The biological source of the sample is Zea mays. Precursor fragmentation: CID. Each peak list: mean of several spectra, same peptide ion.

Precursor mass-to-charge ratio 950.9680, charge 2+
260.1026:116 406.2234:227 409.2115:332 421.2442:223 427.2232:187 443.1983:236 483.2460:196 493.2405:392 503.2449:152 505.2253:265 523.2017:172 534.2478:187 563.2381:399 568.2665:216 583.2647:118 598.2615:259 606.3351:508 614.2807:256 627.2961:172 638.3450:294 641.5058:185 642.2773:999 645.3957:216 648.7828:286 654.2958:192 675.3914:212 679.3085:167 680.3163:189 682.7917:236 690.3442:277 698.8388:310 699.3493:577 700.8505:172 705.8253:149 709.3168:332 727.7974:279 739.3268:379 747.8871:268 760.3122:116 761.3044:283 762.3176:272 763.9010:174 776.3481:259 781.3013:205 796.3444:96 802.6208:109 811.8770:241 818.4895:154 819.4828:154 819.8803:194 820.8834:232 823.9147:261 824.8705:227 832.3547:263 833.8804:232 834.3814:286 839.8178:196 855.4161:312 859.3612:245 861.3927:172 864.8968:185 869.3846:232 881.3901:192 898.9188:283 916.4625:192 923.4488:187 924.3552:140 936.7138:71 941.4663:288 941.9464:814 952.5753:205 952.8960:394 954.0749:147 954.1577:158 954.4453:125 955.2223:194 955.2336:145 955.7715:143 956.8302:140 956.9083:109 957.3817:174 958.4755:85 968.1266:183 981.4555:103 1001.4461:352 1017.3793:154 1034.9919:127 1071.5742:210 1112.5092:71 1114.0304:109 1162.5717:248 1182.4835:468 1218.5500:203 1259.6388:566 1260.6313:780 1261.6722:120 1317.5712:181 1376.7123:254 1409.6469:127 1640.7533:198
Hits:
#1 FLEDHPGGDDVLLSSTAK, probability 0.99
PTMs: none
Chemical formula: C83H129N21O30
Theoretical neutral mass: 1899.9214 Da
Backbone bonds with an ion: 9 of 17
Fragment assignments: y4+ = 406.2234 | y6+ = 606.3351 | y8+ = 818.4895 | y12+ = 1162.5717 | y13+ = 1259.6388 | y14++ = 698.8388 | y16+ = 1640.7533 | y16++ = 820.8834 | b4+ = 505.2253 | b5+ = 642.2773 | b6+ = 739.3268 | b7+ = 796.3444 | b11+ = 1182.4835 | y14-NH3++ = 690.3442 | y16-H2O++ = 811.8770 | a5+ = 614.2807 | parent-H2O++ = 941.9464 | y8+ isotope = 819.4828 | y13+ isotope = 1260.6313